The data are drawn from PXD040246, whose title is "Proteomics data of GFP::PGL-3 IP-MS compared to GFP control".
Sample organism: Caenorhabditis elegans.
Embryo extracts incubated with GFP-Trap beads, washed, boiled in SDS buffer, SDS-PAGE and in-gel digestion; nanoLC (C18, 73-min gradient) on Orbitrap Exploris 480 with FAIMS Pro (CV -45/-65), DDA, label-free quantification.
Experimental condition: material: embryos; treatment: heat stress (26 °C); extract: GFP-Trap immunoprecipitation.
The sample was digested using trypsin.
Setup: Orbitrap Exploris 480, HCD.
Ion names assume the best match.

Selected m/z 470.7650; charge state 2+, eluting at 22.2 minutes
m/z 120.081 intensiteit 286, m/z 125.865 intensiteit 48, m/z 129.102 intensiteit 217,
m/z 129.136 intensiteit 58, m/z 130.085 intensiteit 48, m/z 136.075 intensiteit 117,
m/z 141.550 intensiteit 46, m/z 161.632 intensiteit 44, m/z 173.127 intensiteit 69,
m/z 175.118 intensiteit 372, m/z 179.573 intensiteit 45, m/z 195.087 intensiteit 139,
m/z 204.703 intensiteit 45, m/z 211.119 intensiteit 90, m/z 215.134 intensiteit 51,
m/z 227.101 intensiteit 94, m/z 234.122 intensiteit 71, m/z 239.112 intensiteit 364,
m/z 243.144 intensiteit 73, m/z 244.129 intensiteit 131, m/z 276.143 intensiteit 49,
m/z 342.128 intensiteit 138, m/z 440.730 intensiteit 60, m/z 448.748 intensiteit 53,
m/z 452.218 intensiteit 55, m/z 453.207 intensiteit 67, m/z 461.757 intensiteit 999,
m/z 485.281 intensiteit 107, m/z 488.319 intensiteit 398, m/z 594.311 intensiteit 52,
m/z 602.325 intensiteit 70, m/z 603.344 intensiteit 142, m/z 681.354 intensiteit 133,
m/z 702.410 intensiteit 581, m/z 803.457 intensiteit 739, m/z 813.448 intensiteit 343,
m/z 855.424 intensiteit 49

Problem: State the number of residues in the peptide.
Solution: It has 8 residues.

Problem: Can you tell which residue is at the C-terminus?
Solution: Arginine, symbol R.

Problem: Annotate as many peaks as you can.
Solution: 461.76 precursor-18(2+); 803.46 y_7; 702.41 y_6; 488.32 y_4; 175.12 y_1; 239.11 b_2; 603.34 y_5; 211.12 a_2; 453.21 b_4

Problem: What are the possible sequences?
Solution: HTVDLSIR (near certain, 99%)

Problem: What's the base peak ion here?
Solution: The ion precursor-18(2+) gives the peak at m/z 461.757; it corresponds to the whole peptide after loss of water.

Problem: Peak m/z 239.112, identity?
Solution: m/z 239.112 is identified as b_2, representing the first 2 residues (HT), charge 1+.

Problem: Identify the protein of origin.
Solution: Chondroitin sulfate synthase sqv-5 (sqv-5, Q7Z1Z1), residues 376 to 383 (not unique: other genes encoding it, 1).